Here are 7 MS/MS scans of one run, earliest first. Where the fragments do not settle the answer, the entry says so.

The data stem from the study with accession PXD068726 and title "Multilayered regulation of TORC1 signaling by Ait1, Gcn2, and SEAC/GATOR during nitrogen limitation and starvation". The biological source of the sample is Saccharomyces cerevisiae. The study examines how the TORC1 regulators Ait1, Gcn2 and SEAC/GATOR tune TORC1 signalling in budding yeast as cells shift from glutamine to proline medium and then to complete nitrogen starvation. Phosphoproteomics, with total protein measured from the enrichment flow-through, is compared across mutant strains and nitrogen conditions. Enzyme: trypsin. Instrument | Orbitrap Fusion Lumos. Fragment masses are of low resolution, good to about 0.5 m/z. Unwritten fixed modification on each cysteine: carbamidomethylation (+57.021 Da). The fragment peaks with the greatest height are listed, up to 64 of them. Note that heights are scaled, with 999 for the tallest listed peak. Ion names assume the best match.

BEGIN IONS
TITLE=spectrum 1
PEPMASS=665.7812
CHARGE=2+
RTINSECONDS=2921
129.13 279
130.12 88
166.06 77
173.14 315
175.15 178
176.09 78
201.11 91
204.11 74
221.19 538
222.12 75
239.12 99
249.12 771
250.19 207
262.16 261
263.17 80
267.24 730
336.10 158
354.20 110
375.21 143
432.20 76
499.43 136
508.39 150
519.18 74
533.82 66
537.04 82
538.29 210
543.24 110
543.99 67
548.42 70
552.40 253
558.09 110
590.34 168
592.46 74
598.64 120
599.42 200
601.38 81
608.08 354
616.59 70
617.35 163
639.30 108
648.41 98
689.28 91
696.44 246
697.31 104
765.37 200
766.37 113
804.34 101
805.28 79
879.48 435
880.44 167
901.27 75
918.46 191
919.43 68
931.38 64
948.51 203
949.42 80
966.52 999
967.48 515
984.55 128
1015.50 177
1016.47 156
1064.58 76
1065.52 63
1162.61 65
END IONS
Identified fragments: y1 +R = 175.15 | y2 +S = 262.16 | y3 +I = 375.21 | y4 +Y = 538.29 | y5 +T = 639.30 | y6 +G = 696.44 | y7(2+) +S[+79.9663] = 432.20 | y9 +SN = 1064.58 | y10(2+) +H = 601.38 | b2 +EH = 267.24 | b3 +S = 354.20 | y7-H3PO4 = 765.37 | y8-H3PO4 = 879.48 | y9-H3PO4 = 966.52 | y10-H3PO4(2+) = 552.40 | y10-H2O(2+) = 592.46 | b2-H2O = 249.12 | b3-H2O = 336.10 | a2 = 239.12 | y6 iso1 = 697.31 | y7-H3PO4 iso1 = 766.37 | y8-H3PO4 iso1 = 880.44 | y9-H3PO4 iso1 = 967.48 | y9 iso1 = 1065.52
Top candidate: EHSNS[+79.9663]GTYISR, very likely
Monoisotopic mass: 1329.5351 Da | Species: Saccharomyces cerevisiae

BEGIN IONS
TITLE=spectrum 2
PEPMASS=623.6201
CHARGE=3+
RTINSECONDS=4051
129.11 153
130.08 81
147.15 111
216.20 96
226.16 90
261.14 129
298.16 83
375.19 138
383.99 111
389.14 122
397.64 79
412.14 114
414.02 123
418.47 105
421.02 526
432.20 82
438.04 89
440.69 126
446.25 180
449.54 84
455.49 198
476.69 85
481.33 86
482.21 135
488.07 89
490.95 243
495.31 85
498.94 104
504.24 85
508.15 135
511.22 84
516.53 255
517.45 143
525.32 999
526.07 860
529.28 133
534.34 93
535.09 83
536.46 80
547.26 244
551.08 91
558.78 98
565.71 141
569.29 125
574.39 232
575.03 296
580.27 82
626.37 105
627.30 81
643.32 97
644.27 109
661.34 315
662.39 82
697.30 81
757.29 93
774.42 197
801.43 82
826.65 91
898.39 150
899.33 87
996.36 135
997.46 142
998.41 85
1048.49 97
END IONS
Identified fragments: y1 +K = 147.15 | y2 +N = 261.14 | y3 +N = 375.19 | y4 +A = 446.25 | y5 +T = 547.26 | y6 +N = 661.34 | y7 +L = 774.42 | y14(3+) = 525.32 | b4 = 580.27 | b8 = 996.36 | y1-H2O = 129.11 | y6-H2O = 643.32 | y6-NH3 = 644.27 | b4-H3PO4 = 482.21 | b5-H3PO4 = 569.29 | b6-H3PO4 = 697.30 | b8-H3PO4 = 898.39 | b9-H3PO4 = 997.46 | y6 iso1 = 662.39 | b8-H3PO4 iso1 = 899.33 | b9-H3PO4 iso1 = 998.41
Top candidate: S[+79.9663]QFHSQSNVLNTANNK, toss-up; or SQFHS[+79.9663]QSNVLNTANNK, long shot; or SQFHSQS[+79.9663]NVLNTANNK, long shot
Species: Saccharomyces cerevisiae

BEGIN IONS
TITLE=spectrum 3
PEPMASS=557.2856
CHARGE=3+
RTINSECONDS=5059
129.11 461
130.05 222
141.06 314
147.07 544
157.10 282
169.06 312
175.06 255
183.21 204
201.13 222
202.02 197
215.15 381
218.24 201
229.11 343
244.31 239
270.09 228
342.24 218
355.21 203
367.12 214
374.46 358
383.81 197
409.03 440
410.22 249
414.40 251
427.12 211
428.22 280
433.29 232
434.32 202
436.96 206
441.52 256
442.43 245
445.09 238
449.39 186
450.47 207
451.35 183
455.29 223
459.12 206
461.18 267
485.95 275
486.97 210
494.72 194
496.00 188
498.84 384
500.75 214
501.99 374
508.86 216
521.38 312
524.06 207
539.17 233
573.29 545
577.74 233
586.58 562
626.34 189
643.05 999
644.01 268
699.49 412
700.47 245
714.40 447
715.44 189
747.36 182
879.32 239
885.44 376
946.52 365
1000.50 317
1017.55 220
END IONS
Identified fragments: y1 +K = 147.07 | y2 +A = 218.24 | b2 +SS = 175.06 | b9(2+) = 498.84 | b11(2+) +SA = 577.74 | y1-H2O = 129.11 | y14-H3PO4(2+) = 699.49 | b2-H2O = 157.10 | b3-H2O = 270.09 | y2-NH3 or b4(2+) = 201.13
Top candidate: SSILSRANS[+79.9663]SANLAAK, toss-up; or SSILSRANSS[+79.9663]ANLAAK, long shot; or SSILS[+79.9663]RANSSANLAAK, long shot
Species: Saccharomyces cerevisiae

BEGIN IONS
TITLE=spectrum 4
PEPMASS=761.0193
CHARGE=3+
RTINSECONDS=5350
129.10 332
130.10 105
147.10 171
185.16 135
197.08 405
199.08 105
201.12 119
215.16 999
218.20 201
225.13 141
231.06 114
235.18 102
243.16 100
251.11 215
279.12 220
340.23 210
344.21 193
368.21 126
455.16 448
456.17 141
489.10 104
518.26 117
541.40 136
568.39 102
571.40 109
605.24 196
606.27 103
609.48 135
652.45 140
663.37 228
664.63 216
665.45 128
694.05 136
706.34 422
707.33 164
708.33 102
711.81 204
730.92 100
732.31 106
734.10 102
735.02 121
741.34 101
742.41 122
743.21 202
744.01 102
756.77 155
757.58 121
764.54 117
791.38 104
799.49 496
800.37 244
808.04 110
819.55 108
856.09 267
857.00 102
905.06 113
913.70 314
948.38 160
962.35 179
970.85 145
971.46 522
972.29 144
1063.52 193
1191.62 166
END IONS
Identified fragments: y1 +K = 147.10 | y2 +A = 218.20 | y5 +GNE = 518.26 | y6 +S = 605.24 | y7 +T = 706.34 | y8 +I = 819.55 | y9 +E = 948.38 | y10 +D = 1063.52 | y11 +K = 1191.62 | y16(2+) = 905.06 | y17(2+) +D = 962.35 | b2 +EI = 243.16 | y1-H2O = 129.10 | y2-NH3 = 201.12 | y15-H3PO4(2+) = 799.49 | y16-H3PO4(2+) = 856.09 | y17-H3PO4(2+) = 913.70 | y18-H3PO4(2+) = 971.46 | b2-H2O = 225.13 | b3-H2O = 340.23 | b4-H2O = 455.16 | a2 = 215.16 | b4-H2O iso1 = 456.17 | y6 iso1 = 606.27 | y7 iso1 = 707.33
Top candidate: EIDDLLS[+79.9663]SHKDEITSGNEAK, very likely; or EIDDLLSS[+79.9663]HKDEITSGNEAK, long shot
Monoisotopic mass: 2280.0159 Da | Species: Saccharomyces cerevisiae

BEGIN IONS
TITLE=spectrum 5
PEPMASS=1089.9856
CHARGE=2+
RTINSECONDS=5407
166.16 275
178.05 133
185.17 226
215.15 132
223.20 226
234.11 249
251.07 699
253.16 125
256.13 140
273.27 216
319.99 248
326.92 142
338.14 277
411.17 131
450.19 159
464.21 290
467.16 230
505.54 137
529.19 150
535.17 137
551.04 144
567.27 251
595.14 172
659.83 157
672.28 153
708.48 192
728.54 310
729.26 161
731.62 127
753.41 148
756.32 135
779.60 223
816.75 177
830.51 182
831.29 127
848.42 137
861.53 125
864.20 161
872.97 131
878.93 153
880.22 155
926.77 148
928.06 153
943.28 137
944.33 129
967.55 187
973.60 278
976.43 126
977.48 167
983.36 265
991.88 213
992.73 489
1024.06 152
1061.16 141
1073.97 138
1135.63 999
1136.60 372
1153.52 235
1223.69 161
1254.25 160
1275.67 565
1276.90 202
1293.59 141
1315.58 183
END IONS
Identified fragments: y4 = 464.21 | y6 +TY = 728.54 | b2 +IH = 251.07 | b3 +S = 338.14 | b4 +E = 467.16 | b5 +Q = 595.14 | b6 +L = 708.48 | b7 +A = 779.60 | y8-H2O = 976.43 | y8-NH3 = 977.48 | y9-H3PO4 = 967.55 | y11-H3PO4 = 1135.63 | b8-H3PO4 = 848.42 | a2 = 223.20 | a5 = 567.27
Top candidate: IHSEQLAS[+79.9663]PAAS[+79.9663]VTYTTSR, likely; or IHSEQLAS[+79.9663]PAASVT[+79.9663]YTTSR, long shot
Species: Saccharomyces cerevisiae

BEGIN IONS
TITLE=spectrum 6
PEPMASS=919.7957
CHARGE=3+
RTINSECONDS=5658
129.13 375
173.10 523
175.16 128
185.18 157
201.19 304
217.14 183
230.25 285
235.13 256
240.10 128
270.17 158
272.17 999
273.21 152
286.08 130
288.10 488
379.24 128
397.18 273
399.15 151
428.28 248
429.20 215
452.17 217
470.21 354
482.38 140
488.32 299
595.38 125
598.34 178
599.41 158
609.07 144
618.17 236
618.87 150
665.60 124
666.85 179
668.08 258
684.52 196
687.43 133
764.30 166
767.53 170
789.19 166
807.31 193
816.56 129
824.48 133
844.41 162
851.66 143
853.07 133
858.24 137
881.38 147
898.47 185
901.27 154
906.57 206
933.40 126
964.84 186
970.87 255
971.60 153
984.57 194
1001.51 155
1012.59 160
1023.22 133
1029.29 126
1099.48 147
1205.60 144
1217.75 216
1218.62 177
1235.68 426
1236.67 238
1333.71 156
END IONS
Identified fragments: y1 +R = 175.16 | y2 +P = 272.17 | y8 = 898.47 | y9 +N = 1012.59 | y10 +S = 1099.48 | y12 +PH = 1333.71 | y14(2+) +SL = 767.53 | y18(2+) = 964.84 | y23(3+) = 824.48 | b2 +SL = 201.19 | b3 +S = 288.10 | b5 +EA = 488.32 | y4-H3PO4 = 428.28 | y6-H3PO4 = 598.34 | y8-NH3 = 881.38 | y10-H3PO4 = 1001.51 | b3-H2O = 270.17 | b5-H2O = 470.21 | a2 = 173.10 | y23(2+) or y12-H3PO4 = 1235.68
Top candidate: SLSEAITKPTPVSLPHSNSDGISS[+79.9663]PR, very likely; or SLSEAITKPTPVSLPHSNSDGIS[+79.9663]SPR, long shot
Monoisotopic mass: 2756.3382 Da | Species: Saccharomyces cerevisiae

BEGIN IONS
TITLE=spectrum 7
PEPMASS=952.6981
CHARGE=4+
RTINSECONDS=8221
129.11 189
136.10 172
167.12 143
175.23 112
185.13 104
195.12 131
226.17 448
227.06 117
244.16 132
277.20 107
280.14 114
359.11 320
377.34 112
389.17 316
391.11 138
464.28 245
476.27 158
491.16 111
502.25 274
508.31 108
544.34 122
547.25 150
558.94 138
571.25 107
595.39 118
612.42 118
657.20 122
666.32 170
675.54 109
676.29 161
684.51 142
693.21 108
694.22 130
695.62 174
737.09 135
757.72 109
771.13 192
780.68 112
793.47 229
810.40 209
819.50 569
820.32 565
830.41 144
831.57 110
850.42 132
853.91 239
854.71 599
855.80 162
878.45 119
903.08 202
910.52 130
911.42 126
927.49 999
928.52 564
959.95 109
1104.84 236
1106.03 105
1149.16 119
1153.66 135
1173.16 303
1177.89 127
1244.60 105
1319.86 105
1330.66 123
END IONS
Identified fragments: y9 = 830.41 | y10 +P = 927.49 | y10(2+) = 464.28 | y14 = 1330.66 | y16(2+) +PL = 771.13 | y17(2+) +S[+79.9663] = 854.71 | y18(2+) +P = 903.08 | y19(2+) +I = 959.95 | y22(2+) +PQY = 1153.66 | b5 = 547.25 | b6 +F = 694.22 | b7 +V = 793.47 | b8 +G = 850.42 | y1-H2O = 129.11 | y6-H2O = 571.25 | b2-H2O = 185.13 | a2 = 175.23 | a6 or y14(2+) = 666.32 | y7 or b6-H2O = 676.29 | y10-NH3 or y19-H3PO4(2+) = 910.52 | y22-H3PO4(2+) or y21(2+) = 1104.84 | immonium Y = 136.10
Top candidate: DSTNEFVGS[+79.9663]PSLTSPQYIPS[+79.9663]PLSSTKPPGSVNSAAK, long shot; or DSTNEFVGSPSLTS[+79.9663]PQYIPS[+79.9663]PLSSTKPPGSVNSAAK, long shot; or DSTNEFVGSPS[+79.9663]LTSPQYIPS[+79.9663]PLSSTKPPGSVNSAAK, long shot; or DSTNEFVGSPSLT[+79.9663]SPQYIPS[+79.9663]PLSSTKPPGSVNSAAK, long shot
Species: Saccharomyces cerevisiae